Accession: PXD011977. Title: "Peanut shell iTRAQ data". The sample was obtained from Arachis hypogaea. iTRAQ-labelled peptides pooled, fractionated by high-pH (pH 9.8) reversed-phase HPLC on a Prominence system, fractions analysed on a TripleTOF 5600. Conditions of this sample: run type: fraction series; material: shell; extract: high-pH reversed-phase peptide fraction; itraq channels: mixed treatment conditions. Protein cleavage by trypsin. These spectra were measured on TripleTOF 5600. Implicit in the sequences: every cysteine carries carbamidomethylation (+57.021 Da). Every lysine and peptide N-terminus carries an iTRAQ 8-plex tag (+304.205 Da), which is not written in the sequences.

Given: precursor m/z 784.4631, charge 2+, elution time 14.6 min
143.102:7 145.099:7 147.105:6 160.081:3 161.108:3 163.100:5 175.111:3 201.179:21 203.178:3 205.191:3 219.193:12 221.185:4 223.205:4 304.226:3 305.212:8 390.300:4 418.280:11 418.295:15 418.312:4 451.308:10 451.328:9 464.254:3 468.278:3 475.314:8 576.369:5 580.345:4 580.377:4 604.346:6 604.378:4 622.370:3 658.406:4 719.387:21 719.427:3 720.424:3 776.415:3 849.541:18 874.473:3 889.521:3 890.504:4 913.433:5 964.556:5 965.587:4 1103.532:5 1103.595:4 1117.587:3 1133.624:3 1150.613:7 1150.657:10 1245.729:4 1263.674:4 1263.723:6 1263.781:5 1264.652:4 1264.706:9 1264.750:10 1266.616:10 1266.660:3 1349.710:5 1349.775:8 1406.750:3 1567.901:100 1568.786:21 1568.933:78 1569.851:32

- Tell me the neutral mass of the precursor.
  Using (m/z − 1.00728) × 2, the mass is 1566.912 Da.

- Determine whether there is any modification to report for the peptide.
  Yes, the peptide is modified: deamidation on N4.

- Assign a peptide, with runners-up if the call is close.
  #1 IGEN(+0.98)GLVEK	99%

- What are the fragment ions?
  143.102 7 unassigned
145.099 7 unassigned
147.105 6 unassigned
160.081 3 unassigned
161.108 3 unassigned
163.100 5 unassigned
175.111 3 unassigned
201.179 21 unassigned
203.178 3 unassigned
205.191 3 unassigned
219.193 12 unassigned
221.185 4 unassigned
223.205 4 unassigned
304.226 3 unassigned
305.212 8 intact tag
390.300 4 a(1)
418.280 11 unassigned
418.295 15 b(1)
418.312 4 unassigned
451.308 10 unassigned
451.328 9 unassigned
464.254 3 unassigned
468.278 3 unassigned
475.314 8 b(2)
576.369 5 a(3)
580.345 4 unassigned
580.377 4 unassigned
604.346 6 unassigned
604.378 4 unassigned
622.370 3 unassigned
658.406 4 unassigned
719.387 21 b(4)
719.427 3 unassigned
720.424 3 unassigned
776.415 3 b(5)
849.541 18 y(5)
874.473 3 unassigned
889.521 3 unassigned
890.504 4 unassigned
913.433 5 unassigned
964.556 5 y(6)
965.587 4 unassigned
1103.532 5 unassigned
1103.595 4 unassigned
1117.587 3 b(8)
1133.624 3 unassigned
1150.613 7 y(8)
1150.657 10 unassigned
1245.729 4 unassigned
1263.674 4 unassigned
1263.723 6 unassigned
1263.781 5 unassigned
1264.652 4 unassigned
1264.706 9 unassigned
1264.750 10 unassigned
1266.616 10 unassigned
1266.660 3 unassigned
1349.710 5 unassigned
1349.775 8 unassigned
1406.750 3 unassigned
1567.901 100 precursor
1568.786 21 unassigned
1568.933 78 unassigned
1569.851 32 unassigned

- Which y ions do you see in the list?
  y5, y6 and y8.

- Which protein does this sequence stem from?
  Glycosyltransferase (Ahy_A02g009745, A0A445EHW0), residues 415 to 423 (shared; other genes: 1).

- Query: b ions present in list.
  b1, b2, b4, b5 and b8.

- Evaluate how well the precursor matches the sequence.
  The theoretical value, m/z 784.4612, yields a relative error of +2.4 ppm.